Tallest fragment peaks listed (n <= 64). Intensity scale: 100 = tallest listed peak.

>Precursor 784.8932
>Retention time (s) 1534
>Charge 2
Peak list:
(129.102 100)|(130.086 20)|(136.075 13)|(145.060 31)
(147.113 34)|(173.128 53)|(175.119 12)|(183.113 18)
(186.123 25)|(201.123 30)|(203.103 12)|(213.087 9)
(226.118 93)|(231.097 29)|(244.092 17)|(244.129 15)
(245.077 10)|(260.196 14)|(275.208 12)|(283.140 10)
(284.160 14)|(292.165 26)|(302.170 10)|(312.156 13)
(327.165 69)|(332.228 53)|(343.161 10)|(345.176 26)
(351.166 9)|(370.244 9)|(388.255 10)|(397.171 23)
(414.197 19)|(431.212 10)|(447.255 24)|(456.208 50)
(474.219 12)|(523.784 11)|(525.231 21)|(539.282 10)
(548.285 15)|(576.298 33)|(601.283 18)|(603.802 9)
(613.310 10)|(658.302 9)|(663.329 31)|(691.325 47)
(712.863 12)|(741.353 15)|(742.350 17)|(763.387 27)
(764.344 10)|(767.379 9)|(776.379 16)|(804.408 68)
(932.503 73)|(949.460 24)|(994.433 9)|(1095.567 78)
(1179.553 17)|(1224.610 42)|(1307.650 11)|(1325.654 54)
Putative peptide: [Carbamyl]-TVTEYKIDEDGKK
P(correct): 99%
Close rivals: nothing close
Mods: carbamylation on the N-terminus
Chemical formula: C67H109N17O26
Calculated mass: 1567.7730 Da
Error: -0.7 ppm
Intensity explained: 77%
Bond coverage: 12 of 12
From protein: Eukaryotic translation initiation factor 3 subunit G (EIF3G, O75821)
Protein positions: 66-78
Protein's organism: Homo sapiens
Observed mass: 1567.772 Da
Order taken from the database: none
Ions assigned: y1-H2O at 129.10, y1-NH3 at 130.09, imm Y at 136.08, b1 at 145.06, y1 at 147.11, int(VT-CO) at 173.13, int(VT-H2O) at 183.11, int(GK) at 186.12, int(VT) at 201.12, int(TE-CO) at 203.10, int(TE-H2O) at 213.09, b2-H2O at 226.12, int(TE) at 231.10, b2 at 244.13, int(DE) at 245.08, y2 at 275.21, int(YK) at 292.17, b3-H2O at 327.17, y3 at 332.23, b3 at 345.18, y4 at 447.26, b4-H2O at 456.21, b4 at 474.22, y9-H2O²⁺ at 539.28, y9²⁺ at 548.29, y5 at 576.30, y10-H2O²⁺ at 603.80, y11²⁺ at 663.33, y6 at 691.33, y12²⁺ at 712.86, prec-NH3²⁺ at 776.38, y7 at 804.41, y8 at 932.50, y9 at 1095.57, y10 at 1224.61, y11-H2O at 1307.65, y11 at 1325.65

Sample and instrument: The biological source of the sample is Homo sapiens. Recorded for this sample: clinical group: histologically normal; time: fetal; material: testis; extract: basic reversed-phase peptide fractionation; method: basic reversed-phase fractionation, LTQ Orbitrap Elite; fraction: 06. Digestion was done with trypsin. Fragmentation used: HCD.